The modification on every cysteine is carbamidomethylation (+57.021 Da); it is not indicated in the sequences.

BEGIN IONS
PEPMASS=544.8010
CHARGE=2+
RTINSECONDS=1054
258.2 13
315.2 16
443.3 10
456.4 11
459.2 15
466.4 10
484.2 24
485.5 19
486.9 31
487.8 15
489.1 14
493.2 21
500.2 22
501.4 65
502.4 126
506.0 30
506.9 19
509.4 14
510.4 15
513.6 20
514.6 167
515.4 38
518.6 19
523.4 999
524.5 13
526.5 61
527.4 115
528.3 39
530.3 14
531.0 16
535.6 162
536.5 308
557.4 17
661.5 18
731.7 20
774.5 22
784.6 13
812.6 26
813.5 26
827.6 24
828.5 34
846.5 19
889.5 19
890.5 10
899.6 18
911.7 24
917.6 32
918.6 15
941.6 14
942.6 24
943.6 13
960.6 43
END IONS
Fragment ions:
774.5 → y6
960.6 → y8 +AD
827.6 → b7
514.6 → y4-H2O
535.6 → precursor-H2O++
Candidate: KADIEVK(carb)DK
Posterior probability: 65%
Runners-up: KADIEVKDK(carb) (25%)
The site of the modification is ambiguous.
Taxon: Bacillus subtilis
Neutral mass: 1087.587 Da

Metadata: Organism: Bacillus subtilis subsp. subtilis str. 168. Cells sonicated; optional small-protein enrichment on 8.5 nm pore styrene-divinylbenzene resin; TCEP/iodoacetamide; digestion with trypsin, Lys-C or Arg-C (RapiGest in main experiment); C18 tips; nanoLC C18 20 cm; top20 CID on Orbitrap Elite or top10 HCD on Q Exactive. Proteolysis: trypsin. Peptide fragmentation: CID. Low-resolution MS/MS; allow 0.5 m/z on fragment masses.